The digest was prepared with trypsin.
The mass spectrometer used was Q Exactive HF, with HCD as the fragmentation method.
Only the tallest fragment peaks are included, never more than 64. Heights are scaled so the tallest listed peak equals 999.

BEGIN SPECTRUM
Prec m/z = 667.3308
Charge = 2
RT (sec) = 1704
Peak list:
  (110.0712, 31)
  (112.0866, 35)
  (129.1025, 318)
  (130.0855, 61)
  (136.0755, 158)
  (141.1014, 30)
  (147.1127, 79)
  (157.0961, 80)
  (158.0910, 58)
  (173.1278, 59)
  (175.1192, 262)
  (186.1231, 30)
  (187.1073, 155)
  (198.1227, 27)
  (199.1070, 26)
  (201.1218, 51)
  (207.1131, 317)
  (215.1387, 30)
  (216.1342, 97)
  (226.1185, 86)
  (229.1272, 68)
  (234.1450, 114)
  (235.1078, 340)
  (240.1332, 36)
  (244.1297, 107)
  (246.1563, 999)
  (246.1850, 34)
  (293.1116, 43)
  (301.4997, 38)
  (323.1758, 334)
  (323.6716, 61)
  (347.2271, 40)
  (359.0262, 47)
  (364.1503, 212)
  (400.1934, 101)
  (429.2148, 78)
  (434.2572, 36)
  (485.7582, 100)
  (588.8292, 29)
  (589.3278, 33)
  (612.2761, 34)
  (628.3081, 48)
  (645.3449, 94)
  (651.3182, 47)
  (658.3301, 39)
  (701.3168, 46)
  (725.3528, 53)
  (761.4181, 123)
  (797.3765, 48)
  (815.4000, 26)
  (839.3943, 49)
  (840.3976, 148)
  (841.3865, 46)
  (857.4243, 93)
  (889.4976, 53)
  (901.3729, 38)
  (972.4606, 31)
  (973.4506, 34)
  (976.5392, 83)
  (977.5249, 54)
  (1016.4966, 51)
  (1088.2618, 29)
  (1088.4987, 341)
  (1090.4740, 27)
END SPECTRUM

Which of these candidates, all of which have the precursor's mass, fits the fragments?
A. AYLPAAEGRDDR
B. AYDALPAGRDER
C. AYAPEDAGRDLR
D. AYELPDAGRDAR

D, namely AYELPDAGRDAR.

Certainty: firm
Interpreted peaks: 112.0866 imm R-NH3; 136.0755 imm Y; 158.0910 y1-NH3; 175.1192 y1; 207.1131 a2; 229.1272 y2-NH3; 235.1078 b2; 246.1563 y2; 293.1116 YE internal; 323.1758 y6++; 364.1503 b3; 400.1934 DAGR internal; 429.2148 y8++; 485.7582 y9++; 612.2761 PDAGRD internal; 645.3449 y6; 658.3301 precursor-H2O++; 840.3976 y8-NH3; 857.4243 y8; 1088.4987 b10